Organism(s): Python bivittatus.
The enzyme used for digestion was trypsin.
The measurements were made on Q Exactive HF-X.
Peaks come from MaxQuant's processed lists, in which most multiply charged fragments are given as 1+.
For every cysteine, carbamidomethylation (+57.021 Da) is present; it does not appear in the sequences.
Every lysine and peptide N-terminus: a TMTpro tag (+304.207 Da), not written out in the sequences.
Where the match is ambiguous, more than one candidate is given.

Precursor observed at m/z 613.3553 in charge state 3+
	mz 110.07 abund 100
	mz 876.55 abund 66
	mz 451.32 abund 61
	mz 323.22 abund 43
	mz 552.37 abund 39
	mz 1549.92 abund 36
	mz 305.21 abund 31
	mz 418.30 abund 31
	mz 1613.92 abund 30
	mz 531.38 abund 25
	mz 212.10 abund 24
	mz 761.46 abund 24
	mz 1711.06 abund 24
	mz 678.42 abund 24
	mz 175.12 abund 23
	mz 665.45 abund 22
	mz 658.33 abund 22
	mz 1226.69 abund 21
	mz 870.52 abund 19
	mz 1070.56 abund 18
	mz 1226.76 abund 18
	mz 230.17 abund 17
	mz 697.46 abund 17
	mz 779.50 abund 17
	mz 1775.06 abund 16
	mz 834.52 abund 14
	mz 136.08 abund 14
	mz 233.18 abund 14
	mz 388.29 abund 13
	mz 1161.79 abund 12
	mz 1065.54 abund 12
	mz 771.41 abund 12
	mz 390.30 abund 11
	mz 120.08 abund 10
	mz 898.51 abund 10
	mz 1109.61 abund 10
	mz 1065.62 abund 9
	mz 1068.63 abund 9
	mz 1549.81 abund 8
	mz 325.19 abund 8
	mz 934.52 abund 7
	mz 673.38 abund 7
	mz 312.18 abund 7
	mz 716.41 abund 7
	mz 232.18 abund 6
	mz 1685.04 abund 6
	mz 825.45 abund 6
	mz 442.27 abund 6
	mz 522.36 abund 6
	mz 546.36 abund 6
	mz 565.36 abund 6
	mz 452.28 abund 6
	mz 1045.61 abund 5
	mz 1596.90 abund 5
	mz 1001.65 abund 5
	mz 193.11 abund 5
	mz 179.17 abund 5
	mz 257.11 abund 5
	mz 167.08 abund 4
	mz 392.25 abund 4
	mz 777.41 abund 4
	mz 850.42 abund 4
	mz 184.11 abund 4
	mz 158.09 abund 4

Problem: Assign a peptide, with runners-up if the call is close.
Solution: LLM[Oxidation]M[Oxidation]HPNLTK
Posterior probability: 0.99
Not ruled out: none

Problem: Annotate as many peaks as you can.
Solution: {"imm H": 110.07, "whole tag": 305.21, "int(PNL)": 325.19, "a1": 390.30, "b1": 418.30, "y1": 451.32, "b2": 531.38, "y2": 552.37, "y3": 665.45, "b3": 678.42, "b4-CH4SO": 761.46, "y4": 779.50, "b4": 825.45, "y5": 876.55, "b5-CH4SO": 898.51, "b7-CH4SO": 1109.61}

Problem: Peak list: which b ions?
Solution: b1, b2, b3 and b4.

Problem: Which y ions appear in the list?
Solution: y1, y2, y3, y4 and y5.

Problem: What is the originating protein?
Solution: Transmembrane protein 214 (TMEM214, A0A9F2NVZ3), residues 296 to 305.